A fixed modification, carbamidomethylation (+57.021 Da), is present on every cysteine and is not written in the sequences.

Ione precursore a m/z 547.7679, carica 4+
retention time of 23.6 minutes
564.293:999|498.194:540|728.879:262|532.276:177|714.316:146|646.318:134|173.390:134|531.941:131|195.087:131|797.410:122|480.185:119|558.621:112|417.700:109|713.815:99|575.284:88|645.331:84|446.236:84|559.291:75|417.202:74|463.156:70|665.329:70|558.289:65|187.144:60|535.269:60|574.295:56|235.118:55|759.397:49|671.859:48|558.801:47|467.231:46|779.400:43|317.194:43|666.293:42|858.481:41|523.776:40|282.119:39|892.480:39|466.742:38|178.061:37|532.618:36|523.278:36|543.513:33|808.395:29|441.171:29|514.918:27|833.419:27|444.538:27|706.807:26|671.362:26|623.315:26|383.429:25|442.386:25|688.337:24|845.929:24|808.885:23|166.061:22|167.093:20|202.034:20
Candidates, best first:
1. GHSTDPHNNRVDVLAQ[+0.9840]EAAR (likely, 75%)
2. GHSTDPHNN[+0.9840]RVDVLAQEAAR (unlikely, 10%)
3. GHSTDPHN[+0.9840]NRVDVLAQEAAR (unlikely, 5%)
The peaks do not settle the modification site.
Source protein: ribonuclease H (rnhA, A0A0D8FYI5)
Species: Ferrimicrobium acidiphilum
Neutral mass: 2187.042 Da
Assigned peaks, taking the likeliest candidate: a(2) at 167.09, b(2) at 195.09, PH internal at 235.12, b(3) at 282.12, y(3) at 317.19, HSTD internal at 441.17, y(4) at 446.24, b(5)-H2O at 480.19, b(5) at 498.19, b(14)+++ at 514.92, y(14)+++ at 531.94, y(14)+++ 13C at 532.28, precursor-NH3++++ at 543.51, y(15)+++ at 564.29, y(5) at 575.28, y(6) at 646.32, y(18)+++ at 665.33, y(12)++ at 671.86, y(13)++ at 728.88, y(7) at 759.40, y(14)++ at 797.41, y(15)++ at 845.93, y(8) at 858.48

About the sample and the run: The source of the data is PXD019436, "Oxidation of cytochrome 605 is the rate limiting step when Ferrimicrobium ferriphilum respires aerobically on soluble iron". Sample source (organism): Ferrimicrobium acidiphilum DSM 19497. The sample: run type: fraction series; strain: DSM 19497; material: cells; fraction: basic reverse phase fraction 04. Proteins were cut into peptides with trypsin. Acquisition details: instrument Orbitrap Fusion, fragmentation HCD.